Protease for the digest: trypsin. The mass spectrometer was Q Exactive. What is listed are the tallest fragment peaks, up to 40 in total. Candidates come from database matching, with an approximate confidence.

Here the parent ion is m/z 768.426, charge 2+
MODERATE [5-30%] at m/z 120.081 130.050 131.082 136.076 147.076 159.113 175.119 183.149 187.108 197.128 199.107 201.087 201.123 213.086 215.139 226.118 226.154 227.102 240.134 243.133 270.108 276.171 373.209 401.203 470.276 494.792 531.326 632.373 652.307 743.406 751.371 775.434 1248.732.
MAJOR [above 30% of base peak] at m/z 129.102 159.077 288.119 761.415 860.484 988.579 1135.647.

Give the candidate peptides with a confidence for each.
SAEIFKVETGTVVR (99%)

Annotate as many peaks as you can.
imm(F)	120.081
a2	131.082
b2	159.077
y1	175.119
internal-AE	201.087
internal-TV	201.123
internal-EI-CO	215.139
internal-EI	243.133
b3-H2O	270.108
internal-FK	276.171
b3	288.119
a4	373.209
b4	401.203
y9++	494.792
y5	531.326
y6	632.373
y7-H2O	743.406
y7	761.415
b7	775.434
y8	860.484
y9	988.579
y10	1135.647
y11	1248.732

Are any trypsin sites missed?
1 left uncut: after K6.